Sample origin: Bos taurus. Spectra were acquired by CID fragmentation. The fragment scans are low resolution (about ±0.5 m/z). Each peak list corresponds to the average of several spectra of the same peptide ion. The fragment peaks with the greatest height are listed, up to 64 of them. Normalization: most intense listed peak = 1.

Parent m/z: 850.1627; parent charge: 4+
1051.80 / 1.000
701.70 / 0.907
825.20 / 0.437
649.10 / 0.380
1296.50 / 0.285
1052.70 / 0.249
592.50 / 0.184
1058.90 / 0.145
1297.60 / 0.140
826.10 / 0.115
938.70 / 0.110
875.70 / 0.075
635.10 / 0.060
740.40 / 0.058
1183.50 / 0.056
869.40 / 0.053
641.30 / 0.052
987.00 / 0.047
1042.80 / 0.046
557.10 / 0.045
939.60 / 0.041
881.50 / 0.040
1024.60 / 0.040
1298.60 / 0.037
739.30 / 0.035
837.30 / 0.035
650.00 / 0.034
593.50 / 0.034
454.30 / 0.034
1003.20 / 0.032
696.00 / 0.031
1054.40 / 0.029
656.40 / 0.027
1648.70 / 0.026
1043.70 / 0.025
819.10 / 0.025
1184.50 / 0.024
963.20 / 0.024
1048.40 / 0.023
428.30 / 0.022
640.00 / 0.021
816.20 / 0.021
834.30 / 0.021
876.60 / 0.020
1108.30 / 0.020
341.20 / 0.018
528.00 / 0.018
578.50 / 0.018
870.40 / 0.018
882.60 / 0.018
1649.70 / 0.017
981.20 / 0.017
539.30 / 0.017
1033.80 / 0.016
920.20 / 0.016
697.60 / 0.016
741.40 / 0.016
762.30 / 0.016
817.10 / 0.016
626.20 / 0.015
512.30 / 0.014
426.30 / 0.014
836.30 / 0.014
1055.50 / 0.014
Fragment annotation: 454.30 -> y8 2+, 1054.40 -> y9 +F, 1648.70 -> y15, 825.20 -> y15 2+, 881.50 -> y16 2+ +L, 938.70 -> y17 2+ +N, 1003.20 -> y18 2+ +E, 1051.80 -> y19 2+ +P, 701.70 -> y19 3+, 739.30 -> y20 3+ +I, 1058.90 -> y29 3+, 641.30 -> b6, 740.40 -> b7 +V, 869.40 -> b8 +E, 1183.50 -> b11 +KDA, 1296.50 -> b12 +I, 819.10 -> b15 2+ +PEN, 875.70 -> b16 2+ +L, 592.50 -> y5 or b11 2+, 649.10 -> b12 2+ or b18 3+, 741.40 -> b7 M+1, 870.40 -> b8 M+1, 1055.50 -> y9 M+1, 1184.50 -> b11 M+1, 1297.60 -> b12 M+1, 1649.70 -> y15 M+1
Likeliest peptide: SHCIAEVEKDAIPENLPPLTADFAEDKDVCK
Conf.: 99%
Elemental formula: C147H233N37O51S2
Calculated monoisotopic mass: 3396.6218 Da
Matched intensity: 77%
Backbone bonds with an ion: 12 of 30
Source protein: Albumin (ALB, P02769)
Order not shown by the fragments: S1-H2, C3-E6, K9-A11, P17-D22, A24-K31